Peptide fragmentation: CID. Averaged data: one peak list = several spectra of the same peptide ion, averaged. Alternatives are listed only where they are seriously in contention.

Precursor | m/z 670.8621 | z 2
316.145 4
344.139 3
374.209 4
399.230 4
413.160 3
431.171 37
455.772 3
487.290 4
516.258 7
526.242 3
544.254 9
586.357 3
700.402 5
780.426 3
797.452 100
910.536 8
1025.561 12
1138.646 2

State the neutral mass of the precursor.
It is 1339.710 Da, since (m/z − 1.00728) × 2 gives that value.

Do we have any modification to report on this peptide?
No, none.

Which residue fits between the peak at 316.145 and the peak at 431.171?
The spacing comes out at 115.026. That corresponds to aspartate (D), residue mass 115.027.

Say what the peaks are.
374.21 -> y3, 487.29 -> y4, 586.36 -> y5, 700.40 -> y6, 797.45 -> y7, 399.23 -> y7^2+, 910.54 -> y8, 455.77 -> y8^2+, 1025.56 -> y9, 1138.65 -> y10, 316.15 -> b3, 431.17 -> b4, 544.25 -> b5, 780.43 -> y7-NH3, 413.16 -> b4-H2O, 526.24 -> b5-H2O, 516.26 -> a5, 344.14 -> int. DID

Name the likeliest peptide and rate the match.
1. SDIDIPNVLAQR	firm, 99%

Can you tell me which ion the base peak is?
Assignment for m/z 797.452: y7, i.e. the last 7 residues (PNVLAQR), charge 1+.

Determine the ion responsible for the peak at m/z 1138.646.
At m/z 1138.646 the ion is y10, which denotes the last 10 residues (IDIPNVLAQR), charge 1+.

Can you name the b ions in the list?
b3, b4 and b5.